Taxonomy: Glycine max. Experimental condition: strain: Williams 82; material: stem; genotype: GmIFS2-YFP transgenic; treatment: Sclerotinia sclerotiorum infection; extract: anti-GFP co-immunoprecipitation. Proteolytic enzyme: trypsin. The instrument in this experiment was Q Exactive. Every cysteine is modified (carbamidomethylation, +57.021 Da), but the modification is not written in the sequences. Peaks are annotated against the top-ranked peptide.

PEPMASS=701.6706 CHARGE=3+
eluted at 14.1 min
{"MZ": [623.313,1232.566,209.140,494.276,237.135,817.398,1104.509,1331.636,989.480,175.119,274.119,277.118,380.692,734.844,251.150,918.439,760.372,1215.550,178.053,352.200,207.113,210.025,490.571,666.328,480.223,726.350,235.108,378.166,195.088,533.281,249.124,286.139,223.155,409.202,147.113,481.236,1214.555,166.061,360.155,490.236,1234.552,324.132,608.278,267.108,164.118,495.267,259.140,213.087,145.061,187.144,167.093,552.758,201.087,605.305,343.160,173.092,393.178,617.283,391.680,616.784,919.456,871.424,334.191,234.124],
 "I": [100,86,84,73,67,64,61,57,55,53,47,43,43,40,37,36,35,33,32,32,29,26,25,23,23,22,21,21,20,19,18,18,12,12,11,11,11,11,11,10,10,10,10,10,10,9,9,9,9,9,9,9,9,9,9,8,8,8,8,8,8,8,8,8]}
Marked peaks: 175.119 y1 +R, 494.276 y4 +FAT, 623.313 y5 +E, 760.372 y6 +H, 380.692 y6++, 817.398 y7 +G, 409.202 y7++, 918.439 y8 +T, 989.480 y9 +A, 1104.509 y10 +D, 552.758 y10++, 1232.566 y11 +Q, 616.784 y11++, 1331.636 y12 +V, 666.328 y12++, 734.844 y13++ +H, 145.061 b2 +GS, 871.424 b8, 259.140 y2-NH3, 605.305 y5-H2O, 1214.555 y11-H2O, 1215.550 y11-NH3, 608.278 y11-NH3++, 274.119 b3-H2O, 167.093 int. GH-CO, 173.092 int. AT, 195.088 int. GH, 207.113 int. SF-CO, 209.140 int. HV-CO, 223.155 int. IH-CO, 235.108 int. SF, 237.135 int. HV, 249.124 int. FE-CO, 251.150 int. IH, 267.108 int. HE, 277.118 int. FE, 324.132 int. GHE, 334.191 int. TIH-H2O, 343.160 int. VQD, 352.200 int. TIH, 360.155 int. FET-H2O, 378.166 int. FET, 480.223 int. HVQD, 617.283 y11++ 13C
Ranking:
#1 GSFETIHVQDATGHEFATR 0.99
PTMs: none | Molecular formula: C91H135N27O31 | Matched intensity: 83% | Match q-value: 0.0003 | Order not shown by the fragments: G1-S2, F3-I6, F16-T18